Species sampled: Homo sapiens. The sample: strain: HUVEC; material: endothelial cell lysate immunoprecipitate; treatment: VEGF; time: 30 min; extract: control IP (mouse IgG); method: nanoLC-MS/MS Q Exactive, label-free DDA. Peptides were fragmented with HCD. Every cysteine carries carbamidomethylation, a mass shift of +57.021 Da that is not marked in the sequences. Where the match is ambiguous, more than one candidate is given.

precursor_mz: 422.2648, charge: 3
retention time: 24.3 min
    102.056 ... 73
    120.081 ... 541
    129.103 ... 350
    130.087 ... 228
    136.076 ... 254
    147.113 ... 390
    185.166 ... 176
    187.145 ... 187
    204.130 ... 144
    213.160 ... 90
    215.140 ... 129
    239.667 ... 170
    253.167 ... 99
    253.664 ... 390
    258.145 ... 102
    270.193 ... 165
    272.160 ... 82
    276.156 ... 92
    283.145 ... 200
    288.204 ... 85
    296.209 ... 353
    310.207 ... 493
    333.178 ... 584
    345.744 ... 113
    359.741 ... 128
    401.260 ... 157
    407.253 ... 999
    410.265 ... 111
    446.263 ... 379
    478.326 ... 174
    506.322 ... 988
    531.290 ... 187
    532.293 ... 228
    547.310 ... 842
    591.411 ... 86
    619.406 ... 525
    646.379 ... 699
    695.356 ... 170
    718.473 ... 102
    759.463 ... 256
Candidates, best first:
1. IRHVLVTLGEK (confidence 99%)
Modified residues: none
Formula: C57H101N17O15
Matched intensity: 80%
Cleavages seen: 9 of 10
Observed mass: 1263.773 Da
Order taken from the database: I1-R2
Explained peaks: 147.113 -> y1, 276.156 -> y2, 333.178 -> y3, 446.263 -> y4, 547.310 -> y5, 646.379 -> y6, 759.463 -> y7, 270.193 -> b2, 407.253 -> b3, 204.130 -> b3++, 506.322 -> b4, 253.664 -> b4++, 619.406 -> b5, 310.207 -> b5++, 718.473 -> b6, 359.741 -> b6++, 410.265 -> b7++, 129.103 -> y1-H2O, 130.087 -> y1-NH3, 258.145 -> y2-H2O, 253.167 -> b2-NH3, 401.260 -> b7-H2O++, 478.326 -> a4, 591.411 -> a5, 185.166 -> int VL-CO, 187.145 -> int TL-CO, 213.160 -> int VL, 215.140 -> int TL, 272.160 -> int TLG, 102.056 -> imm. E